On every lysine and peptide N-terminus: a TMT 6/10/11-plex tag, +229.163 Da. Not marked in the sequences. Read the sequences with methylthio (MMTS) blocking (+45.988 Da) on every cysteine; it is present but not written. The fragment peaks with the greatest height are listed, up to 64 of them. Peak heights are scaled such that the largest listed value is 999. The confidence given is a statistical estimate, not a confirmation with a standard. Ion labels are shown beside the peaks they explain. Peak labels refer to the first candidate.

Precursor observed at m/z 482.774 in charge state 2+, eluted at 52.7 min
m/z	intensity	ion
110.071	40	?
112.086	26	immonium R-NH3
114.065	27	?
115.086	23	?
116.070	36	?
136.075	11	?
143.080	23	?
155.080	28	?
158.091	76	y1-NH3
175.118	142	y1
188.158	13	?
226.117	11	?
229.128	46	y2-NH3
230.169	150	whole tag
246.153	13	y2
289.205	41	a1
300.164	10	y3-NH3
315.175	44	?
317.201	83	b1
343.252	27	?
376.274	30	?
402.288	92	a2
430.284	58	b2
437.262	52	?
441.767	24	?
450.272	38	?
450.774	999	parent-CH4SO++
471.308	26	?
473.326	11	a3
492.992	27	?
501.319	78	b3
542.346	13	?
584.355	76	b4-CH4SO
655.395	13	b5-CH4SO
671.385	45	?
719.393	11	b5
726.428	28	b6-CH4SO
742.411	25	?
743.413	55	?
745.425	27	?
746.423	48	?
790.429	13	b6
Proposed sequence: SIAM[Oxidation]AAR, 0.99
Calculated monoisotopic mass: 963.5374 Da
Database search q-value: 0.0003
Protein: Myosin-9 (Myh9, Q62812)
Protein positions: 1607-1613
Taxon: Rattus norvegicus
Precursor neutral mass: 963.533 Da
Residues whose order the peaks leave open: M4-A5

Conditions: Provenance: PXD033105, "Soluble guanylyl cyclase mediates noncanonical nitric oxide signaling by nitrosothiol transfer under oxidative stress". The study's record names Mus musculus and Rattus norvegicus. Cleavage enzyme: trypsin. Spectra from Q Exactive HF.